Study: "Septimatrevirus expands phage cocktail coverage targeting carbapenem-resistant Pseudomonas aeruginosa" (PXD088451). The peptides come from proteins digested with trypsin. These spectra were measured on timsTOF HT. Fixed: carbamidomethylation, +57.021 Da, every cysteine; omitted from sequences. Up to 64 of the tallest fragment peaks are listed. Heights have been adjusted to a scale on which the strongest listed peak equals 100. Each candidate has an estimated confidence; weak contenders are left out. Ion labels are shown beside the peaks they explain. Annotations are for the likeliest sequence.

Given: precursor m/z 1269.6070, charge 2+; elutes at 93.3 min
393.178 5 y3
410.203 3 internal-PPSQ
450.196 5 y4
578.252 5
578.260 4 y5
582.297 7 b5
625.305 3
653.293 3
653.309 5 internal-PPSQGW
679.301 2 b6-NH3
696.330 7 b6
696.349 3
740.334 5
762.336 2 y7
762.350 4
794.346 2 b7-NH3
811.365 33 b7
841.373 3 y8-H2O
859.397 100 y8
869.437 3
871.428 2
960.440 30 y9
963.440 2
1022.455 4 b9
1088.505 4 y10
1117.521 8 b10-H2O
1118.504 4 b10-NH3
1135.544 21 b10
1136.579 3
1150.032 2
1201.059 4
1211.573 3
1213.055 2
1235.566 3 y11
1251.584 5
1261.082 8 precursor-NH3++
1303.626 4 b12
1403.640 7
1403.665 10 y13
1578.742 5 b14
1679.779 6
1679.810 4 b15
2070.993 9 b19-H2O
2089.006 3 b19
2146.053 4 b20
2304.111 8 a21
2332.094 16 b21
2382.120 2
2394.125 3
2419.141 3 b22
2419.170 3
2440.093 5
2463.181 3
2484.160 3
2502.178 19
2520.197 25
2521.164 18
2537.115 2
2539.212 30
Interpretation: TYGFLNDPNLPAFQTPPSQGWST
Match confidence: 99%
Lower-ranked matches: none found
Modifications: none; Chemical formula: C117H164N28O36; Theoretical neutral mass: 2537.1863 Da; Mass error: +5.2 ppm; Cleavages seen: 15 of 22; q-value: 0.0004; Protein match: Capsid and scaffold protein (A0A6M4B771); Location: 207-229; Peptide ends: one end was not made by the enzyme; Stretches of unproven order: T1-L5, P8-N9, P11-A12, P17-S18